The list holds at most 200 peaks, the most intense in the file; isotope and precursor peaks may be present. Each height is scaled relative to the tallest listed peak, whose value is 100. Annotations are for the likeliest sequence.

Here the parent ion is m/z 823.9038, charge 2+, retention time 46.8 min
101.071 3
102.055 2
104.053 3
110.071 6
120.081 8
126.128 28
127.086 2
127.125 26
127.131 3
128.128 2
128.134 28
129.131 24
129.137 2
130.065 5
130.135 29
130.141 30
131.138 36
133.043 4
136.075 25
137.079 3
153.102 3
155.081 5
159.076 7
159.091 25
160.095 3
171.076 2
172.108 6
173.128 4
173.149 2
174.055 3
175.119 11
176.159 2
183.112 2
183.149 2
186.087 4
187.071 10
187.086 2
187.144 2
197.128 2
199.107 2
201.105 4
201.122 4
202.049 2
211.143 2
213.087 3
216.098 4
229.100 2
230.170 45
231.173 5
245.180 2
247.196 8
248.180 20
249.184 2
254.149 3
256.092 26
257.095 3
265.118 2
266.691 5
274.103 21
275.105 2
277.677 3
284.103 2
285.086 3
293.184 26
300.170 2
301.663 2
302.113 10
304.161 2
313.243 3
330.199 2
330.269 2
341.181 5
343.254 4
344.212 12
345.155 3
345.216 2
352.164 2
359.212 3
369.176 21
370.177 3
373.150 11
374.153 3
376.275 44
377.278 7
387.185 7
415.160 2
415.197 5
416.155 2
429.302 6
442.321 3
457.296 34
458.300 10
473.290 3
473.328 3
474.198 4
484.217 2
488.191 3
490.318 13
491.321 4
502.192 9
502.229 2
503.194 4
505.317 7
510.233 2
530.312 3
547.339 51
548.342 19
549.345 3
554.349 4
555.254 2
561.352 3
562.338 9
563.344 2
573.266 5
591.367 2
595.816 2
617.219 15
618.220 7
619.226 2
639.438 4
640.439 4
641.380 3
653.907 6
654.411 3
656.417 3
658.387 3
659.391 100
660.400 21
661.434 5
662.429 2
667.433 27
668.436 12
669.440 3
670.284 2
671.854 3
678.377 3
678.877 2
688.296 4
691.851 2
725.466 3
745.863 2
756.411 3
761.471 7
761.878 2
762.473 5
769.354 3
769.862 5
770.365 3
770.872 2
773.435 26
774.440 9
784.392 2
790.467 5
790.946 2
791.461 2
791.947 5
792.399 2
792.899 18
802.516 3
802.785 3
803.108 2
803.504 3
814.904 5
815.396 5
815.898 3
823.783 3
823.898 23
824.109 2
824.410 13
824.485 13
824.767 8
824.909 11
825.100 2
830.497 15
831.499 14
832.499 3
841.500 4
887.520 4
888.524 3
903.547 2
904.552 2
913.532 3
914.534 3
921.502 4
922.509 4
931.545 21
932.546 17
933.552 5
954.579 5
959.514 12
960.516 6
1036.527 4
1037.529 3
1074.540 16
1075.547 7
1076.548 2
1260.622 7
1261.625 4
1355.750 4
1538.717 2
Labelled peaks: 659.391 y4, 230.170 whole tag, 376.275 y1, 131.138 reporter, 130.141 reporter, 130.135 reporter, 126.128 reporter, 128.134 reporter, 127.125 reporter, 773.435 y5, 256.092 b3-H2O, 159.091 Imm-W, 129.131 reporter, 823.898 parent^2, 369.176 b4-H2O, 274.103 b3, 660.400 y4 iso1, 1074.540 y7, 959.514 y6, 187.071 b2, 774.440 y5 iso1, 562.338 y3, 1260.622 y8, 505.317 y2, 377.278 y1 iso1, 159.076 a2, 387.185 b4, 1075.547 y7 iso1, 960.516 y6 iso1, 815.396 parent-NH3^2, 415.197 int LWD, 814.904 parent-H2O^2, 573.266 b5, 231.173 whole tag iso1, 1261.625 y8 iso1, 688.296 b6, 127.131 reporter, 641.380 y4-H2O, 488.191 int WDW, 756.411 y5-NH3, 370.177 b4-H2O iso1, 257.095 b3-H2O iso1, 815.898 parent-NH3^2 iso1, 160.095 Imm-W iso1, 670.284 b6-H2O, 102.055 Imm-E, 129.137 reporter, 1076.548 y7 iso2, 128.128 reporter, 502.229 int SLWD, 416.155 int DWN, 275.105 b3 iso1, 563.344 y3 iso1, 555.254 b5-H2O
Peptide candidates:
  DASLWDWNPGEK[+229.1629], 0.99
Elemental formula: C72[13C]4H108N17[15N]O23; Monoisotopic mass: 1645.7939 Da; Error: -0.5 ppm; Share of listed intensity explained: 47%; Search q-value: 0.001; Protein's organism: Oceanidesulfovibrio marinus; Precursor neutral mass: 1645.793 Da; Stretches of unproven order: D1-A2

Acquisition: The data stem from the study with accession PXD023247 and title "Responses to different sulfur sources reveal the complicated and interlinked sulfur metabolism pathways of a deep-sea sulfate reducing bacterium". The sample is from Oceanidesulfovibrio marinus. Sample conditions: run type: fraction series; strain: CS1; material: cells. The protease here was trypsin. Spectra were acquired by HCD fragmentation; the instrument was Q Exactive Plus.